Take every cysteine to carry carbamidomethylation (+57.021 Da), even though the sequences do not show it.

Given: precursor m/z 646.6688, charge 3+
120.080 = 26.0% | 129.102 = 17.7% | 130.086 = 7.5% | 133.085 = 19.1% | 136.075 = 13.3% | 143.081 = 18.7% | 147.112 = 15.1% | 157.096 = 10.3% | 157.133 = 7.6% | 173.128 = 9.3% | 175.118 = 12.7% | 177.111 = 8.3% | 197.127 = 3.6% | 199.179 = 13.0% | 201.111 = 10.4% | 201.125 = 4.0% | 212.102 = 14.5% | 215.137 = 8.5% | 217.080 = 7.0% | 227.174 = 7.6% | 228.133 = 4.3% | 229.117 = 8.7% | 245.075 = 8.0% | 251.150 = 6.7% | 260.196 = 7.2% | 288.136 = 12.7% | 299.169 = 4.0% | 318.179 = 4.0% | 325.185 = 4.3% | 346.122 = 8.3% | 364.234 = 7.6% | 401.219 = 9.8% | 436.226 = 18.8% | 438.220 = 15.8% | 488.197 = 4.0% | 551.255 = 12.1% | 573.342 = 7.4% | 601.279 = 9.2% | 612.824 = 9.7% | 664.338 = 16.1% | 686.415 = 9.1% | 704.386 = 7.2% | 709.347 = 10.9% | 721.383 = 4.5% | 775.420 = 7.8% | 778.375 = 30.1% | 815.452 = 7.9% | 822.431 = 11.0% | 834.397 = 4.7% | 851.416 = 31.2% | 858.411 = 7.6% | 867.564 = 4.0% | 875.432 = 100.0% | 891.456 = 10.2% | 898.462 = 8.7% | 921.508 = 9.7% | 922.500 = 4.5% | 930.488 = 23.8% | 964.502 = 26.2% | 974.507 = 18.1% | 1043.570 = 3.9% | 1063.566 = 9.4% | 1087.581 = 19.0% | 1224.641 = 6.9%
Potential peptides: {"[Carbamyl]-VTDEILHLVPNIDNFR": "99%"}
Mods: carbamylation on the N-terminus
Chemical formula: C86H136N24O27
Calculated mass: 1937.0007 Da
Error: -8.3 ppm
Explained intensity: 63%
Backbone bonds with an ion: 12 of 15
Observed mass: 1936.985 Da
Order not shown by the fragments: T2-E4, N14-F15
Fragment ions:
120.080 = 26.0% "immonium F" | 129.102 = 17.7% "?" | 130.086 = 7.5% "?" | 133.085 = 19.1% "?" | 136.075 = 13.3% "?" | 143.081 = 18.7% "b1" | 147.112 = 15.1% "?" | 157.096 = 10.3% "?" | 157.133 = 7.6% "?" | 173.128 = 9.3% "?" | 175.118 = 12.7% "y1" | 177.111 = 8.3% "?" | 197.127 = 3.6% "int. VP" | 199.179 = 13.0% "int. IL-CO" | 201.111 = 10.4% "?" | 201.125 = 4.0% "?" | 212.102 = 14.5% "int. PN" | 215.137 = 8.5% "?" | 217.080 = 7.0% "int. TD" | 227.174 = 7.6% "int. IL" | 228.133 = 4.3% "int. NI" | 229.117 = 8.7% "int. ID" | 245.075 = 8.0% "int. DE" | 251.150 = 6.7% "int. LH" | 260.196 = 7.2% "?" | 288.136 = 12.7% "?" | 299.169 = 4.0% "?" | 318.179 = 4.0% "?" | 325.185 = 4.3% "int. PNI" | 346.122 = 8.3% "int. TDE" | 364.234 = 7.6% "int. ILH" | 401.219 = 9.8% "?" | 436.226 = 18.8% "y3" | 438.220 = 15.8% "y7(2+)" | 488.197 = 4.0% "b4" | 551.255 = 12.1% "y4" | 573.342 = 7.4% "?" | 601.279 = 9.2% "b5" | 612.824 = 9.7% "y10(2+)" | 664.338 = 16.1% "y5" | 686.415 = 9.1% "?" | 704.386 = 7.2% "?" | 709.347 = 10.9% "?" | 721.383 = 4.5% "?" | 775.420 = 7.8% "?" | 778.375 = 30.1% "y6" | 815.452 = 7.9% "?" | 822.431 = 11.0% "?" | 834.397 = 4.7% "?" | 851.416 = 31.2% "b7" | 858.411 = 7.6% "y7-NH3" | 867.564 = 4.0% "?" | 875.432 = 100.0% "y7" | 891.456 = 10.2% "?" | 898.462 = 8.7% "y15(2+)" | 921.508 = 9.7% "?" | 922.500 = 4.5% "?" | 930.488 = 23.8% "?" | 964.502 = 26.2% "b8" | 974.507 = 18.1% "y8" | 1043.570 = 3.9% "?" | 1063.566 = 9.4% "b9" | 1087.581 = 19.0% "y9" | 1224.641 = 6.9% "y10"

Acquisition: Sample origin: Homo sapiens. Conditions of this sample: run type: fraction series; strain: HEK293; material: cells; dose: 1 mg peptide; fraction: 01. Protease: trypsin. The fragments were produced by HCD.